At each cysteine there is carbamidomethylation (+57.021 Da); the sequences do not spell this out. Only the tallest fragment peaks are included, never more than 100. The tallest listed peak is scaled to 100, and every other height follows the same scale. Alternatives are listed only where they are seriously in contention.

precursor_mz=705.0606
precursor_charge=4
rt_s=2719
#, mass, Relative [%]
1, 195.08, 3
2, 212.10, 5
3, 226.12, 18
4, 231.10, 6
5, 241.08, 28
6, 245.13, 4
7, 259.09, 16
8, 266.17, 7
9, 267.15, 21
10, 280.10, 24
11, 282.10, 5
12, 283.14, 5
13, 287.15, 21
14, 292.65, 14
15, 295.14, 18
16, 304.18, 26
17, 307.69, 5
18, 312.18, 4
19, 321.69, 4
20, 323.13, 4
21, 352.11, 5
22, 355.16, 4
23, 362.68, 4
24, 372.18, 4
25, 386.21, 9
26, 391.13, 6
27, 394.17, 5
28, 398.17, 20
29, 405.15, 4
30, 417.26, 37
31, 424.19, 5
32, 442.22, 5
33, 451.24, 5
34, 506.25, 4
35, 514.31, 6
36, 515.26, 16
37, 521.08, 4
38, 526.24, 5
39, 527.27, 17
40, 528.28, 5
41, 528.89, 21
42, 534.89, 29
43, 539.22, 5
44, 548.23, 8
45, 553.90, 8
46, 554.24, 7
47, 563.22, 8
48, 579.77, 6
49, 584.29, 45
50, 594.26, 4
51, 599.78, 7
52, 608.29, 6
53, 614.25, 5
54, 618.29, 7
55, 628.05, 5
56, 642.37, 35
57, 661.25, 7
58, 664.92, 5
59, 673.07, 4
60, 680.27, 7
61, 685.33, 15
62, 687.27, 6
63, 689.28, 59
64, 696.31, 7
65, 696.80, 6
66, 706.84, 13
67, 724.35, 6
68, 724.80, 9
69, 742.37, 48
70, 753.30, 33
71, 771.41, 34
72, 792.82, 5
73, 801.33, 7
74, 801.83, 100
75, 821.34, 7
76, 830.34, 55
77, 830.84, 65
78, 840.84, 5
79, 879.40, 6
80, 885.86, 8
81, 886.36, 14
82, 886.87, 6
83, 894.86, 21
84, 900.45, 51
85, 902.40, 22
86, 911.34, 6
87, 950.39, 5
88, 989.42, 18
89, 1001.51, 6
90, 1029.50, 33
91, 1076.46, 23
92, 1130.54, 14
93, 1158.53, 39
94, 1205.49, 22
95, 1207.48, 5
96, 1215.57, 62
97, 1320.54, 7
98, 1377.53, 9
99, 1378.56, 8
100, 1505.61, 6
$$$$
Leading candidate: FRLPQEEEEGPGAGDESSCGTGGGTHR
P(correct): 0.99
Also possible: none
Modifications: only the fixed ones
Molecular formula: C113H173N37O46S
Calculated mass: 2816.2056 Da
Error: +2.7 ppm
Intensity explained: 79%
Cleavages seen: 22 of 26
Protein: Helicase SRCAP (SRCAP, Q6ZRS2)
Observed mass: 2816.213 Da
Residues the ladder does not order: F1-R2, G23-T25, H26-R27
Explained peaks:
m/z 212.10: internal-GPG
m/z 226.12: internal-PQ
m/z 231.10: internal-EE-CO
m/z 241.08: internal-EE-H2O
m/z 259.09: internal-EE
m/z 283.14: internal-GPGA
m/z 287.15: b2-NH3
m/z 292.65: y6(2+)
m/z 304.18: b2
m/z 312.18: y2
m/z 321.69: b5(2+)
m/z 355.16: internal-PQE
m/z 362.68: y8-H2O(2+)
m/z 386.21: b6(2+)
m/z 398.17: internal-PGAGD
m/z 417.26: b3
m/z 442.22: b7-NH3(2+)
m/z 506.25: b8-H2O(2+)
m/z 514.31: b4
m/z 515.26: b8(2+)
m/z 527.27: y5
m/z 534.89: y17(3+)
m/z 553.90: y18(3+)
m/z 579.77: b9(2+)
m/z 584.29: y6
m/z 594.26: y12-H2O(2+)
m/z 608.29: b10(2+)
m/z 642.37: b5
m/z 680.27: y14-H2O(2+)
m/z 685.33: y7
m/z 689.28: y14(2+)
m/z 724.35: y8-H2O
m/z 724.80: y15(2+)
m/z 742.37: y8
m/z 753.30: y16(2+)
m/z 771.41: b6
m/z 792.82: y17-H2O(2+)
m/z 801.83: y17(2+)
m/z 821.34: y18-H2O(2+)
m/z 830.34: y18(2+)
m/z 830.84: y18(2+) 13C
m/z 885.86: y19-H2O(2+)
m/z 886.36: y19-NH3(2+)
m/z 894.86: y19(2+)
m/z 900.45: b7
m/z 902.40: y9
m/z 950.39: y20-H2O(2+)
m/z 989.42: y10
m/z 1001.51: a8
m/z 1029.50: b8
m/z 1076.46: y11
m/z 1158.53: b9
m/z 1205.49: y12
m/z 1215.57: b10
m/z 1320.54: y13
m/z 1377.53: y14
m/z 1505.61: y16

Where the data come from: Organism: Homo sapiens. Sample conditions: material: peripheral blood mononuclear cell nuclear extract; treatment: none (nuclear proteome); extract: nuclear extract, FASP digest; method: label-free, SAX fractionation; fraction: SAX pH 4. Precursor fragmentation: HCD.